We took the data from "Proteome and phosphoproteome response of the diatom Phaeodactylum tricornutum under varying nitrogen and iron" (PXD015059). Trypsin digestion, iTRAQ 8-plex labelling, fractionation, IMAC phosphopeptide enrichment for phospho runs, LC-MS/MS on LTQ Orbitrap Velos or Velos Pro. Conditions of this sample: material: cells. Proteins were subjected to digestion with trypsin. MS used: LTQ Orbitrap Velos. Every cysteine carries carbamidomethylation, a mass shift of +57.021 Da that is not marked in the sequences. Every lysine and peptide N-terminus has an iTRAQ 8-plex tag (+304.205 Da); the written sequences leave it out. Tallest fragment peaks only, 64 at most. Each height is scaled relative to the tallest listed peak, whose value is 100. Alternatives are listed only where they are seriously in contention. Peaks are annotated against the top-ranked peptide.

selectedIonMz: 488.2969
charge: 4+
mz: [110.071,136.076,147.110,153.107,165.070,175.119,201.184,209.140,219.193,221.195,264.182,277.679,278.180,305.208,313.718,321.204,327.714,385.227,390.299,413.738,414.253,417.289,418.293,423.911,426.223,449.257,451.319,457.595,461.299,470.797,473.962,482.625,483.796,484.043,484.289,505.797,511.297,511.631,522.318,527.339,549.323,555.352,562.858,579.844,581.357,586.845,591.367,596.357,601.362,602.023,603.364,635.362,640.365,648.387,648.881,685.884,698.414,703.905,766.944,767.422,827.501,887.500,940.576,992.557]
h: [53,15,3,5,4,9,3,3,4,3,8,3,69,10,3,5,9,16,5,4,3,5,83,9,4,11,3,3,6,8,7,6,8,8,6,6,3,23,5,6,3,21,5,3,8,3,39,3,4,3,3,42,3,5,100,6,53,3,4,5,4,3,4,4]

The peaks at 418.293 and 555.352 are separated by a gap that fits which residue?
Here the gap is 137.059, a match for histidine (H) with its residue mass of 137.059.

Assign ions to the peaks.
y1 (175.119), y4 (827.501), y4^2 (414.253), y5 (940.576), y5^2 (470.797), y6^2 (527.339), y7^2 (562.858), y8^2 (591.367), y9^2 (648.881), y10^2 (698.414), y11^2 (766.944), y11^3 (511.631), b1 (418.293), b2 (555.352), b2^2 (278.180), b3^2 (327.714), b4^2 (385.227), b5^2 (413.738), b6^2 (449.257), b7^2 (505.797), y9-17^2 (640.365), a1 (390.299), parent-18^4 (483.796), parent-17^4 (484.043), imm. H (110.071), imm. Y (136.076), parent-17^4 isotope (484.289)

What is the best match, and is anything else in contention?
- LHVDGAILGYKR | very strong, 99%

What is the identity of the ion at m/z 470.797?
At m/z 470.797: y5^2, corresponding to the last 5 residues (LGYKR), charge 2+.

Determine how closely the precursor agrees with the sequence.
Referenced to the computed m/z of 488.2991, the error is -4.5 ppm.